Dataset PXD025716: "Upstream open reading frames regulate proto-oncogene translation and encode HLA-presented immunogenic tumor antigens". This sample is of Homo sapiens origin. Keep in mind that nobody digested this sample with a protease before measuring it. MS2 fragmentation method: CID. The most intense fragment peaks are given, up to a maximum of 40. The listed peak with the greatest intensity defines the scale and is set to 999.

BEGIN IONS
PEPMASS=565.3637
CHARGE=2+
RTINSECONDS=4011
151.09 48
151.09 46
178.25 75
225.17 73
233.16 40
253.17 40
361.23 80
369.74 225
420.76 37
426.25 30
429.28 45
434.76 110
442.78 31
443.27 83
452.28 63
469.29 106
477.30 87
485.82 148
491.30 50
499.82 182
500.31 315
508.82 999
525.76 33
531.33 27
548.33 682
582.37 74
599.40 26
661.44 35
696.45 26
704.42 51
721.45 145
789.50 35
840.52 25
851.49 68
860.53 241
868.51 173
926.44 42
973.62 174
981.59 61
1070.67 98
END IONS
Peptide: RIAQLRFLL
Match confidence: 0.99
Modified residues: none
Molecular formula: C53H92N16O11
Monoisotopic mass: 1128.7131 Da
Mass error: -0.3 ppm
Bond coverage: 8 of 8
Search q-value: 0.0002
Protein match: 26S proteasome non-ATPase regulatory subunit 6 (PSMD6, Q15008)
Taxon: Homo sapiens
Order not shown by the fragments: none
Annotation:
ion	m/z
b2-NH3	253.17
b6-NH3++	361.23
b6++	369.74
b7-NH3++	434.76
b7++	443.27
b4	469.29
b8-NH3++	491.30
b8++	499.82
y4-NH3	531.33
b5	582.37
y5	661.44
b6-NH3	721.45
y6	789.50
y7	860.53
b7-NH3	868.51
y8	973.62
b8-NH3	981.59